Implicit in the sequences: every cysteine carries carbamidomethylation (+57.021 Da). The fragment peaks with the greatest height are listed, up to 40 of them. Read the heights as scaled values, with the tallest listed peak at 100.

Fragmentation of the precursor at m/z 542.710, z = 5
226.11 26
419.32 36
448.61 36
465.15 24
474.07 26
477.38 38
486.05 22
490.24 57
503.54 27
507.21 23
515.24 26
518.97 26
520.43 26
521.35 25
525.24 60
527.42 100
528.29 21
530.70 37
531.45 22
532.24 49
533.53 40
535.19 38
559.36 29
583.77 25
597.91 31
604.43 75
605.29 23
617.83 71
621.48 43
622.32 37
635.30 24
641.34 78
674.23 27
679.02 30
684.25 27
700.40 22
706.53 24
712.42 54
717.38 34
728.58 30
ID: NKPHVNVGTIGHVDHGKTTLTAALTK
Confidence: 0.99
PTMs: none
Elemental formula: C118H197N37O36
Monoisotopic mass: 2708.4722 Da
Intensity explained: 34%
Backbone bonds with an ion: 10 of 25
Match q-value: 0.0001
Observed mass: 2708.514 Da
Residues the ladder does not order: N1-H4, G8-H12, D14-K17, A22-K26
Interpreted peaks:
226.11 26 b2-NH3
419.32 36 n/a
448.61 36 n/a
465.15 24 n/a
474.07 26 n/a
477.38 38 b4
486.05 22 n/a
490.24 57 n/a
503.54 27 y5
507.21 23 n/a
515.24 26 n/a
518.97 26 n/a
520.43 26 n/a
521.35 25 n/a
525.24 60 n/a
527.42 100 n/a
528.29 21 n/a
530.70 37 n/a
531.45 22 n/a
532.24 49 n/a
533.53 40 n/a
535.19 38 n/a
559.36 29 b5-NH3 or b11++
583.77 25 n/a
597.91 31 b17+++
604.43 75 y6
605.29 23 y6 13C
617.83 71 n/a
621.48 43 n/a
622.32 37 n/a
635.30 24 n/a
641.34 78 y19+++
674.23 27 y20+++
679.02 30 y13++
684.25 27 n/a
700.40 22 n/a
706.53 24 n/a
712.42 54 y21+++
717.38 34 y7
728.58 30 y14++

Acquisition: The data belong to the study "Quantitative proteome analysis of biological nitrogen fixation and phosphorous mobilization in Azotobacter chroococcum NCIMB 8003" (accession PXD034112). The sample: organism: Azotobacter chroococcum; strain: NCIMB 8003; material: cells. The peptides come from proteins digested with trypsin. Mass spectrometer Orbitrap Fusion, fragmentation CID. Fragment masses are of low resolution, good to about 0.5 m/z.